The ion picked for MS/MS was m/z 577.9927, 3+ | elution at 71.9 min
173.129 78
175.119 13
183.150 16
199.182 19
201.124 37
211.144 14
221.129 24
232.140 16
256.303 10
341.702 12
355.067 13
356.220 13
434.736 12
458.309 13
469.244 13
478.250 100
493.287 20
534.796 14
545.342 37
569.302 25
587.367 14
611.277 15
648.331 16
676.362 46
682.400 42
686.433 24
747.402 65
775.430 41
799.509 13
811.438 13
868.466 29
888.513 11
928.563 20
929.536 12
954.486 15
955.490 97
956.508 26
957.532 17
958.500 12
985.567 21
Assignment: KYNLEVPLVSEQGKK
Certainty: strong, 90%
Calculated monoisotopic mass: 1730.9567 Da; Mass error: -0.2 ppm; Backbone bonds with an ion: 5 of 14; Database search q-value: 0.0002; Organism: Mus musculus; Neutral mass: 1730.956 Da; Residues whose order the peaks leave open: K1-E5, S10-K15
Assigned peaks:
493.29 → y9 2+
648.33 → b5
676.36 → y6
747.40 → b6
775.43 → y7
888.51 → y8
957.53 → b8
985.57 → y9

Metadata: The analysed material came from Mus musculus. enzyme=trypsin. Instrument: Orbitrap Exploris 480 (fragmentation by HCD).